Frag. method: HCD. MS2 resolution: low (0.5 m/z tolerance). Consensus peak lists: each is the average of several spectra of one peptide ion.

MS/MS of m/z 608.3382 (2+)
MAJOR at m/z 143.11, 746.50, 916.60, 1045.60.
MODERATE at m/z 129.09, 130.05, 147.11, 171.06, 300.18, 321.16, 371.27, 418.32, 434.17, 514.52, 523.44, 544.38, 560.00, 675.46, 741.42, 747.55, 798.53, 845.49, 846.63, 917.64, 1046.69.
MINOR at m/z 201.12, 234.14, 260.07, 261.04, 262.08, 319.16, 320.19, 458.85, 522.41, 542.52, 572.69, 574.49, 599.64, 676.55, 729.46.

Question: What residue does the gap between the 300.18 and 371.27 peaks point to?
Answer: The spacing of 71.09 matches alanine (A), whose residue mass is 71.04.

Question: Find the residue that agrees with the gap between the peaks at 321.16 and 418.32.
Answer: Subtraction gives 97.16, which matches the residue mass of proline (P) (97.05).

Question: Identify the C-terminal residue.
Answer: That is lysine (K).

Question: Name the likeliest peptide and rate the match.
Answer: AVEAVATRPSSK
Certainty: 99%

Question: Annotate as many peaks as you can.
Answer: 147.11 = y1+ +K, 234.14 = y2+ +S, 321.16 = y3+ +S, 418.32 = y4+ +P, 574.49 = y5+ +R, 675.46 = y6+ +T, 746.50 = y7+ +A, 845.49 = y8+ +V, 916.60 = y9+ +A, 458.85 = y9++, 1045.60 = y10+ +E, 171.06 = b2+ +AV, 300.18 = b3+ +E, 371.27 = b4+ +A, 798.53 = b8+, 129.09 = y1-H2O+, 729.46 = y7-NH3+, 143.11 = a2+, 523.44 = y10++ or b6-H2O+, 599.64 = prec-H2O++, 676.55 = y6+ isotope, 747.55 = y7+ isotope, 846.63 = y8+ isotope, 917.64 = y9+ isotope, 1046.69 = y10+ isotope

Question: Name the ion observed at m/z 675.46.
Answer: Identity of m/z 675.46: y6+ - the last 6 residues (TRPSSK), charge 1+.

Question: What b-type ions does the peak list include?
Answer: b2, b3, b4 and b8.